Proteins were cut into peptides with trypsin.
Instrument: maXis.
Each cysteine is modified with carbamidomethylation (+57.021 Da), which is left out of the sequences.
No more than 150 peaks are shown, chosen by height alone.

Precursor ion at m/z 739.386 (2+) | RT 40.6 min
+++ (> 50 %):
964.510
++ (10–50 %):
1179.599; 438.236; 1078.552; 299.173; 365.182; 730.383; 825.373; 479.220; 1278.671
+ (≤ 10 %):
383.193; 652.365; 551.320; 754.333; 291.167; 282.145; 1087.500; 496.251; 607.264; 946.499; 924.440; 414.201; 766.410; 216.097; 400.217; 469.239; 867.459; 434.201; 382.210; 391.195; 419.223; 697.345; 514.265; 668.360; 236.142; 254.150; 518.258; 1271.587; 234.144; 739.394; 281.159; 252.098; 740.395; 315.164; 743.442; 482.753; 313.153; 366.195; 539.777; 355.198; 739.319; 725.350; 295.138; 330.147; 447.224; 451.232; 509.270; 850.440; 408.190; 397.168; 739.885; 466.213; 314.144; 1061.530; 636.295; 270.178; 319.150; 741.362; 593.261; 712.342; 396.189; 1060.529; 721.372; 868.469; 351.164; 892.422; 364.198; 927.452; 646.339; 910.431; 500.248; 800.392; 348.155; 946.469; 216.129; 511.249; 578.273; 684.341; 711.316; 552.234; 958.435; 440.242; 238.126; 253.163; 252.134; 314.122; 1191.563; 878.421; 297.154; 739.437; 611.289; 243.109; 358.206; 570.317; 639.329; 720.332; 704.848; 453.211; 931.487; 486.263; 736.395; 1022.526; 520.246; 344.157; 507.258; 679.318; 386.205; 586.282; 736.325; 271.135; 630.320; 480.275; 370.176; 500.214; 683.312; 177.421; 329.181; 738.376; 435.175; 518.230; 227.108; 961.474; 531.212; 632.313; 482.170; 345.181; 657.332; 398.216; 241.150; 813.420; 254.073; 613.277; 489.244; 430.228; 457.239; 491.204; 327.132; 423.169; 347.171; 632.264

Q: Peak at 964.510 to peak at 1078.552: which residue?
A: Observed 114.042, residue mass 114.043, matched to asparagine (N).

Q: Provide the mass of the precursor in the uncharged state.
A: 1476.757 Da, where the mass equals 2 times (m/z − 1.00728).

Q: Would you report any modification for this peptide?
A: No reportable modification.

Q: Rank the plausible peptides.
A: QAVTNPTNTIFGSK
ID confidence: 99%

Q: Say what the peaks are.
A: 216.097 -> internal-TN; 234.144 -> y2; 281.159 -> b3-H2O; 282.145 -> b3-NH3; 291.167 -> y3; 295.138 -> internal-TNP-H2O; 297.154 -> internal-VTN-H2O; 299.173 -> b3; 313.153 -> internal-TNP; 315.164 -> internal-VTN; 329.181 -> internal-NTI; 382.210 -> b4-H2O; 383.193 -> b4-NH3; 386.205 -> internal-AVTN; 400.217 -> b4; 414.201 -> internal-TNPT; 430.228 -> internal-TNTI; 438.236 -> y4; 482.753 -> y9++; 496.251 -> b5-H2O; 514.265 -> b5; 539.777 -> y10++; 551.320 -> y5; 652.365 -> y6; 730.383 -> precursor-H2O++; 766.410 -> y7; 850.440 -> y8-NH3; 867.459 -> y8; 868.469 -> y8 M+1; 910.431 -> b9-NH3; 927.452 -> b9; 946.499 -> y9-H2O; 964.510 -> y9; 1022.526 -> b10-H2O; 1060.529 -> y10-H2O; 1061.530 -> y10-NH3; 1078.552 -> y10; 1179.599 -> y11; 1278.671 -> y12

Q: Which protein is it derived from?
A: Heat shock 70 kDa protein 9, mitochondrial (HSP70-9, Q8GUM2), residues 107 to 120 (not unique: other genes encoding it, 1).

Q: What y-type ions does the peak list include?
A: y2, y3, y4, y5, y6, y7, y8, y9, y10, y11 and y12.